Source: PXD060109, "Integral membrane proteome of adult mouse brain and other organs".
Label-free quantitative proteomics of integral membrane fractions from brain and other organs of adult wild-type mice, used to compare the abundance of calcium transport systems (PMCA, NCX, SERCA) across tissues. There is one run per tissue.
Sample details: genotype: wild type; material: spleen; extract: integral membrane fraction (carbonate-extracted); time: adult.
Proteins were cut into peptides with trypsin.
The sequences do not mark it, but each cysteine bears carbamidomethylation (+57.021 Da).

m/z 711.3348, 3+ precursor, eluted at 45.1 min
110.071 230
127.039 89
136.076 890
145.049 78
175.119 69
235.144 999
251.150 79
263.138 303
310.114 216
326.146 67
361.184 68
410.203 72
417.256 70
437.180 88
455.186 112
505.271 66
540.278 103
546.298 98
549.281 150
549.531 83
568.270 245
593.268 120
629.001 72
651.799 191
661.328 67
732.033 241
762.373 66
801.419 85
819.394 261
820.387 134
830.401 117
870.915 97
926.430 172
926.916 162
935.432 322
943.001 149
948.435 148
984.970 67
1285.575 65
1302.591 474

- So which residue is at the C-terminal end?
  The residue is lysine (K).

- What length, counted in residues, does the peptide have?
  Residues: 18.

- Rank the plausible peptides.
  YVETSHLPEQEGTDENRK - 99%

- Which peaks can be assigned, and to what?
  235.144 a2, 136.076 immonium Y, 1302.591 y11, 935.432 y16++, 263.138 b2, 819.394 y7, 110.071 immonium H, 651.799 y11++, 926.430 y16-H2O++, 926.916 y16-NH3++, 948.435 y8, 820.387 y14++, 830.401 b7, 455.186 internal ETSH, 546.298 y4, 870.915 y15++, 251.150 internal HL, 410.203 y7++, 417.256 y3, 661.328 y5, 984.970 y17++, 326.146 internal TSH, 762.373 y6, 1285.575 y11-NH3

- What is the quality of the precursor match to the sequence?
  Against the calculated m/z of 711.3345, the error is +0.4 ppm.

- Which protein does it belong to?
  Immunoglobulin superfamily member 6 (Igsf6, P0C6B7), residues 212 to 229.

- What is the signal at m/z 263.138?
  m/z 263.138 is identified as b2, representing the first 2 residues (YV), charge 1+.

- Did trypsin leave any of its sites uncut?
  1 altogether: after R17.